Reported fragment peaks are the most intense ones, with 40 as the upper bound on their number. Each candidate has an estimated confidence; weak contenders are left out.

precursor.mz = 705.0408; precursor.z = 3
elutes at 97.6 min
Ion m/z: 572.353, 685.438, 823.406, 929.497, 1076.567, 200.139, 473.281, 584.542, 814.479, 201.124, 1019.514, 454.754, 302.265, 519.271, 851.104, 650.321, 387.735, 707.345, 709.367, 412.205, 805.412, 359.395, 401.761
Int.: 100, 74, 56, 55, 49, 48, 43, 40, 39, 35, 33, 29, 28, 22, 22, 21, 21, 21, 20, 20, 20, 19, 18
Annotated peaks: 473.281 = y4+, 572.353 = y5+ +V, 685.438 = y6+ +I, 814.479 = y7+ +E, 929.497 = y8+ +D, 1076.567 = y9+ +F, 709.367 = b6+, 823.406 = b7+ +N, 412.205 = b7++, 519.271 = b9++ +IT, 650.321 = b11++ +FD, 1019.514 = b9-H2O+, 200.139 = a2+
Possible identities:
1) NIK(+72.02)HSGNITFDEIVNIAR	low, 40%
Neutral mass: 2112.101 Da

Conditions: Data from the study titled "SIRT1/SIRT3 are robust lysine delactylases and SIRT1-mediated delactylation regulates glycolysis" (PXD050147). The sample was prepared from Homo sapiens. Experimental condition: strain: HepG2; material: cells; health: hepatoblastoma; genotype: SIRT1 knockout; extract: lysine lactylation peptide enrichment (pan anti-Kla). enzyme=trypsin. Acquisition: HCD on Q Exactive HF.